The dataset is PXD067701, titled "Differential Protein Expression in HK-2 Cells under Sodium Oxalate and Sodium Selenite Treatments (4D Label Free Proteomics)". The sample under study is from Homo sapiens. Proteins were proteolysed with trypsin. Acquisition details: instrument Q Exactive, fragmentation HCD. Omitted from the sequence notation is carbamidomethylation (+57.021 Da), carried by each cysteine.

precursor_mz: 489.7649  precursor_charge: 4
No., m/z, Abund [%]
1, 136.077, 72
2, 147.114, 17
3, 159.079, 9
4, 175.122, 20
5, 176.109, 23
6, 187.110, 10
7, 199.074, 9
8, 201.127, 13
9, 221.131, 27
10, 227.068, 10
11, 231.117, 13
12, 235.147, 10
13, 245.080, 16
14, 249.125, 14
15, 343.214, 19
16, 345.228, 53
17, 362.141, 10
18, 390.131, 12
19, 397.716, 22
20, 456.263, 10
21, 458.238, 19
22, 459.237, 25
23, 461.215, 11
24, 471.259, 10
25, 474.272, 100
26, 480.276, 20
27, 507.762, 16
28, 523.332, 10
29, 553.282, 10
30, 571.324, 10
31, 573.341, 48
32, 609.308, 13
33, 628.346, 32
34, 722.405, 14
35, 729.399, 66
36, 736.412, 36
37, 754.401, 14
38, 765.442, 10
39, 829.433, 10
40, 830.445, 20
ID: RPPSDLYLPPPDHGAPAR
Confidence in the match: high
Competing matches: nothing close
PTMs: none
Theoretical neutral mass: 1955.0013 Da
Share of listed intensity explained: 22%
Backbone bonds with an ion: 7 of 17
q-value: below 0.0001
Observed mass: 1955.030 Da
Order not shown by the fragments: R1-P3, S4-D5, L6-Y7, P10-A15, P16-A17
Fragment assignments: 136.077 [imm. Y], 459.237 [y(9)(2+)], 176.109 [b(3)(2+)], 175.122 [y(1)], 343.214 [y(3)], 507.762 [y(10)(2+)], 553.282 [b(5)], 829.433 [b(7)]